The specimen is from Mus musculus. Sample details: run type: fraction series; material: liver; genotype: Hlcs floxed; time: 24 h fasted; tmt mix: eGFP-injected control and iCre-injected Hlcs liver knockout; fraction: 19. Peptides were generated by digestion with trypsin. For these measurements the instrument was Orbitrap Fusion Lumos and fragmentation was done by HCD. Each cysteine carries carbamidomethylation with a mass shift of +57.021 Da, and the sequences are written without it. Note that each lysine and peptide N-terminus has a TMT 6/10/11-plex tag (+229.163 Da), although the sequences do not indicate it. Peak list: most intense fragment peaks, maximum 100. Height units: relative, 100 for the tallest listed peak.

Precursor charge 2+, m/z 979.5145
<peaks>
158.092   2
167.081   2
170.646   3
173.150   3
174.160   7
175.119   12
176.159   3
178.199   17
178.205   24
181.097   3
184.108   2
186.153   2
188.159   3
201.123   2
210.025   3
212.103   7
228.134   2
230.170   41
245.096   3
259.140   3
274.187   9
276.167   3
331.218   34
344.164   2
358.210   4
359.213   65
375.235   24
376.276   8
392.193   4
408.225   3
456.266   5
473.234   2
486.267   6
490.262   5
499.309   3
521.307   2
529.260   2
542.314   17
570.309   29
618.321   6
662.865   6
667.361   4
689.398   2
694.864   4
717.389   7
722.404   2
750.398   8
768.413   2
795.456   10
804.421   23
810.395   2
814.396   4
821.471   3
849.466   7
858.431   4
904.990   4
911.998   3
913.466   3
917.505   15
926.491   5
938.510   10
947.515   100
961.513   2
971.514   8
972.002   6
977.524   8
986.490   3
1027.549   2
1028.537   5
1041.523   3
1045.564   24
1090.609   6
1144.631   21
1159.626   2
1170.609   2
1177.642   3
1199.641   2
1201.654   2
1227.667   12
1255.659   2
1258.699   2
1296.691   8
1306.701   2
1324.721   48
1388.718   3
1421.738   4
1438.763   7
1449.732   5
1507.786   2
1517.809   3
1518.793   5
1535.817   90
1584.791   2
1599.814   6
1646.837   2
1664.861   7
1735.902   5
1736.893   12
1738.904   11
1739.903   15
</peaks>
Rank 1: EPNPM[Oxidation]VQLSVQDVTR (prob. 0.99)
Monoisotopic mass: 1957.0142 Da
Precursor mass error: +0.1 ppm
Intensity explained: 71%
Backbone bonds with an ion: 14 of 14
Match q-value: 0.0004
Peaks accounted for:
175.119 y1 +R
276.167 y2 +T
375.235 y3 +V
490.262 y4 +D
618.321 y5 +Q
717.389 y6 +V
804.421 y7 +S
917.505 y8 +L
1045.564 y9 +Q
1144.631 y10 +V
1388.718 y12 +PM[Oxidation]
694.864 y12++
1599.814 y14 +PN
359.213 b1 +E
456.266 b2 +P
570.309 b3 +N
667.361 b4 +P
814.396 b5 +M[Oxidation]
913.466 b6 +V
1041.523 b7 +Q
158.092 y1-NH3
259.140 y2-NH3
358.210 y3-NH3
473.234 y4-NH3
1027.549 y9-H2O
1028.537 y9-NH3
1227.667 y11-CH4SO
1324.721 y12-CH4SO
662.865 y12-CH4SO++
1438.763 y13-CH4SO
1535.817 y14-CH4SO
750.398 b5-CH4SO
849.466 b6-CH4SO
977.524 b7-CH4SO
1090.609 b8-CH4SO
1177.642 b9-CH4SO
1664.861 b13-H2O
331.218 a1
542.314 a3
947.515 precursor-CH4SO++
344.164 internal PM[Oxidation]V
230.170 intact tag